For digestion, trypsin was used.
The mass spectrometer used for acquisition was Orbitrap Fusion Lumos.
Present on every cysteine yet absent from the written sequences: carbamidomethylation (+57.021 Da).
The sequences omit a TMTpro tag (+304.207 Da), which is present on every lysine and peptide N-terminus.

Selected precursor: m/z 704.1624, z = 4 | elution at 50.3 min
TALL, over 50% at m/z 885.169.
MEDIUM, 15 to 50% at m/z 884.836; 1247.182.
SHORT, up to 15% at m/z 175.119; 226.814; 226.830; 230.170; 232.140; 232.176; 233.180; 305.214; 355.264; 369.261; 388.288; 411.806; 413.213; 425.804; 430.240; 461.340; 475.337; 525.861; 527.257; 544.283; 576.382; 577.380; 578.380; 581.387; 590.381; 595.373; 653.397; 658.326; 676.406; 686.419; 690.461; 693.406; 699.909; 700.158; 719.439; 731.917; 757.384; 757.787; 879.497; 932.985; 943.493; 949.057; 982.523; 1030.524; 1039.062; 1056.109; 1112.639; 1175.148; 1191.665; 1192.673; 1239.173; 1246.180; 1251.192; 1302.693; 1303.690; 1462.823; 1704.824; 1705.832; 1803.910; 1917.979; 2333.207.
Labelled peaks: 731.92 (y11^2+), 475.34 (b3^2+), 369.26 (b1^2+), 430.24 (y4), 425.80 (b2^2+), 676.41 (b7^2+), 658.33 (y6), 932.99 (y15^2+), 700.16 (precursor-NH3^4+ isotope), 1030.52 (y10), 943.49 (y9), 699.91 (precursor-NH3^4+), 590.38 (b5^2+), 1039.06 (y17^2+), 686.42 (b11^3+), 982.52 (y16^2+), 544.28 (y5), 413.21 (y4-NH3), 653.40 (b10^3+), 525.86 (b4^2+), 719.44 (b12^3+), 305.21 (whole tag), 175.12 (y1), 527.26 (y5-NH3), 1462.82 (y11), 595.37 (b8^3+), 232.14 (y2)
Peptide: KIVTEGDKSSVVNNPTGR, 0.99
PTMs: only the fixed ones
Precursor error: -0.8 ppm
Precursor neutral mass: 2812.620 Da